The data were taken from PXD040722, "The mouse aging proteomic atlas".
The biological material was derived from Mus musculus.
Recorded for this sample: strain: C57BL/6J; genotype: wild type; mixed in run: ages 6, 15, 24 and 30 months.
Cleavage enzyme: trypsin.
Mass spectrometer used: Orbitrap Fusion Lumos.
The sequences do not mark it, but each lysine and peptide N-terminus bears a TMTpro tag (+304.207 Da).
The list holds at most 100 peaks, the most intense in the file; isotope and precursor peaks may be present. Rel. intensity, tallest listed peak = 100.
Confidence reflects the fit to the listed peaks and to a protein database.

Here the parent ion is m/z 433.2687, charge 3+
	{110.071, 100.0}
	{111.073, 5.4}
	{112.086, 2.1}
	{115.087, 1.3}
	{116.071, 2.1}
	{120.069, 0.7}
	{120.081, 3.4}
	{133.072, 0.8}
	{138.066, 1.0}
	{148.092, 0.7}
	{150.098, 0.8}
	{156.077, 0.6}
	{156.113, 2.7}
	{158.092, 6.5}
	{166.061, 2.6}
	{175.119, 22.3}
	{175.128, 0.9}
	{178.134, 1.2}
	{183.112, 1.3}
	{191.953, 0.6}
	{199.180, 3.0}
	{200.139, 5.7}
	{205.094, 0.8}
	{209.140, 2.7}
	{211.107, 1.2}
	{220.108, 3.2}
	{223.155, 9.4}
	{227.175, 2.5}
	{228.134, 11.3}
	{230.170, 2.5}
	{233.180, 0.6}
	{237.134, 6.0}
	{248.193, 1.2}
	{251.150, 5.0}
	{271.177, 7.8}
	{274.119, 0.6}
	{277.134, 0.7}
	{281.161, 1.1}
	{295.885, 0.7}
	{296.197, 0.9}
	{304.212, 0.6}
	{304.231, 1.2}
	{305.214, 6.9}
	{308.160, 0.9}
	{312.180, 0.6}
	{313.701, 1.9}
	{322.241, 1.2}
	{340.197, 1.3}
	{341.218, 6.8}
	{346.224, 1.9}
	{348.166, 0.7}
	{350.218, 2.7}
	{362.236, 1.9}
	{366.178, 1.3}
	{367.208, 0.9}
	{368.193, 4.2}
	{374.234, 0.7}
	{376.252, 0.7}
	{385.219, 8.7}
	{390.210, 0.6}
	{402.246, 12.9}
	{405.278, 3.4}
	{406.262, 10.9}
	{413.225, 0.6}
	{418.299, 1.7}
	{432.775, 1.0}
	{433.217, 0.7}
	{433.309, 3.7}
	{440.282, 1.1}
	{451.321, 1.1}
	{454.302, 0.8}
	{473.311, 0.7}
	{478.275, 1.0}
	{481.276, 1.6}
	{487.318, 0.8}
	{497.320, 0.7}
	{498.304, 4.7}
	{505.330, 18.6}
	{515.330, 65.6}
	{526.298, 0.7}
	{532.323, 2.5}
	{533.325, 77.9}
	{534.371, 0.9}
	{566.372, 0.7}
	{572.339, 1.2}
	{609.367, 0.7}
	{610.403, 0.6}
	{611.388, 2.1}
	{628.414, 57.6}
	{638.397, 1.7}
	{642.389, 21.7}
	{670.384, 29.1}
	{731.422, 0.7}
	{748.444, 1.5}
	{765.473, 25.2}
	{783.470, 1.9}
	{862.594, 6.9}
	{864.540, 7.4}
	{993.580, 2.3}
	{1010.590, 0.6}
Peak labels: 110.071: imm(H), 111.073: imm(H) 13C, 112.086: imm(R-NH3), 158.092: y1-NH3, 175.119: y1, 199.180: int IL-CO, 200.139: int LN-CO, 209.140: int VH-CO, 223.155: int HI-CO, 227.175: int IL, 228.134: int LN, 237.134: int VH, 251.150: int HI, 271.177: y2-NH3, 305.214: tag ion, 341.218: int ILN, 350.218: int VHI, 385.219: y3-NH3, 402.246: y3, 406.262: a1, 454.302: int ILNL, 478.275: int HILN, 497.320: y4-H2O, 498.304: y4-NH3, 505.330: a2, 515.330: y4, 533.325: b2, 611.388: y5-NH3, 628.414: y5, 642.389: a3, 670.384: b3, 748.444: y6-NH3, 765.473: y6, 783.470: b4, 864.540: y7, 1010.590: b6
Best hit: EVHILNLR
Probability correct: 0.99
Could also be: none
Formula: C52[13C]7H101N15[15N]2O15
Error: +0.3 ppm
Matched intensity: 86%
Protein match: Transforming growth factor beta receptor type 3 (Tgfbr3, O88393)
Measured neutral mass: 1296.784 Da